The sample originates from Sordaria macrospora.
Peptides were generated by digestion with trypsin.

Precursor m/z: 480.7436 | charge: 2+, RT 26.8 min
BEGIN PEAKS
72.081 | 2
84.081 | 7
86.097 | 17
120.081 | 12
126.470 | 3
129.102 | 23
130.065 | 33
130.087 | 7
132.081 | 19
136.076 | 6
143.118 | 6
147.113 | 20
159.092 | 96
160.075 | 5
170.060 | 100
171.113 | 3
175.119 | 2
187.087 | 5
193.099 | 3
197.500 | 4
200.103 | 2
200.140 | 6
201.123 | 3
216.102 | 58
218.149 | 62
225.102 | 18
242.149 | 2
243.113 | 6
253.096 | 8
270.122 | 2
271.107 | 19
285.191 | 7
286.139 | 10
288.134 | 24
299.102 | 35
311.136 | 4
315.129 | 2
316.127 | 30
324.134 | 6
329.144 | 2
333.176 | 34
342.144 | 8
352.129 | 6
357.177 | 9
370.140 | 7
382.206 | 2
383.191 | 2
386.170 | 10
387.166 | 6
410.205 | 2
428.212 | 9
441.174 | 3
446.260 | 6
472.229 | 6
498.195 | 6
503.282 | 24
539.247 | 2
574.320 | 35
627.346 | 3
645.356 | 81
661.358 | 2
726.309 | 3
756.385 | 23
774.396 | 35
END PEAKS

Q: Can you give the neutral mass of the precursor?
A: By the relation M = (m/z − 1.00728) × 2, M is 959.473 Da.

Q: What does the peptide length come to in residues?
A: The peptide is 9 residues long.

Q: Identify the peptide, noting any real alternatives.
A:
1) WEAAGIDAK (0.99)

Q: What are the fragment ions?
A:
147.113,y1
218.149,y2
333.176,y3
446.260,y4
503.282,y5
574.320,y6
645.356,y7
774.396,y8
316.127,b2
387.166,b3
129.102,y1-18
130.087,y1-17
200.140,y2-18
201.123,y2-17
627.346,y7-18
756.385,y8-18
288.134,a2
472.229,prec-17^2
143.118,internal GI-28
171.113,internal GI
200.103,internal AAG
242.149,internal AGI
286.139,internal GID
329.144,internal EAAG
357.177,internal AGID
84.081,imm(K-17)
86.097,imm(L/I)
159.092,imm(W)